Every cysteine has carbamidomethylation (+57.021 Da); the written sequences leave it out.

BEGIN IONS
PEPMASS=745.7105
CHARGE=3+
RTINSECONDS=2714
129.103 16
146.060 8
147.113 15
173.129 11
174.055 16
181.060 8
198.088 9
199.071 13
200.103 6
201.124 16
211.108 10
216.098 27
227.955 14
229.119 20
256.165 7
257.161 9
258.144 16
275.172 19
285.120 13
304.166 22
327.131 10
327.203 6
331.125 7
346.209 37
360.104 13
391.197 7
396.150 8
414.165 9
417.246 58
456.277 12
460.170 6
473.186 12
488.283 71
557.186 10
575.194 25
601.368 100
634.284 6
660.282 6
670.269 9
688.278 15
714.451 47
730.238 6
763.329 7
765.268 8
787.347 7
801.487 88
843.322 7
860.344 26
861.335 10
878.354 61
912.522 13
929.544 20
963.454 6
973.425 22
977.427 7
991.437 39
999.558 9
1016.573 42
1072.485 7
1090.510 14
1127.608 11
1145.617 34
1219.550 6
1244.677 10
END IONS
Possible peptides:
* IW[Trp->Kynurenin]SQDEDIVESQSILAAAQK | highly likely, 90%
PTMs: oxidation to kynurenine on W2 | Chemical formula: C96H155N25O36 | Calculated monoisotopic mass: 2234.1067 Da | Explained intensity: 80% | Bond coverage: 17 of 19 | From protein: Glutathione S-transferase kappa (Gstk1, G5C2L7) | Protein positions: 125-144 | Organism: Heterocephalus glaber | Observed mass: 2234.110 Da | Residues the ladder does not order: I1-W2, Q4-D5
Peak assignments:
m/z 601.368: y6
m/z 801.487: y8
m/z 488.283: y5
m/z 878.354: b7
m/z 417.246: y4
m/z 714.451: y7
m/z 1016.573: y10
m/z 991.437: b8
m/z 346.209: y3
m/z 1145.617: y11
m/z 216.098: internal-SQ
m/z 860.344: b7-H2O
m/z 304.166: b2
m/z 973.425: b8-H2O
m/z 229.119: internal-DI
m/z 929.544: y9
m/z 275.172: y2
m/z 129.103: y1-H2O
m/z 258.144: y2-NH3
m/z 201.124: internal-SI
m/z 147.113: y1
m/z 1090.510: b9
m/z 912.522: y9-NH3
m/z 360.104: internal-DED
m/z 473.186: internal-DEDI
m/z 1127.608: y11-H2O
m/z 173.129: internal-SI-CO
m/z 861.335: b7-NH3
m/z 1244.677: y12
m/z 257.161: y2-H2O
m/z 198.088: internal-SQ-H2O
m/z 763.329: b6
m/z 256.165: internal-LAA
m/z 391.197: b3
m/z 331.125: internal-SQD
m/z 634.284: b5
m/z 200.103: internal-AQ
m/z 327.203: internal-LAAA
m/z 460.170: internal-SQDE
m/z 1219.550: b10

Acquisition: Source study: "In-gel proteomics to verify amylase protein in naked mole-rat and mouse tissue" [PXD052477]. Species listed for the study: Mus musculus and Heterocephalus glaber. Conditions of this sample: extract: in-gel tryptic digest. Proteins were subjected to digestion with trypsin. The mass spectrometer used was Orbitrap Exploris 480, with HCD as the fragmentation method.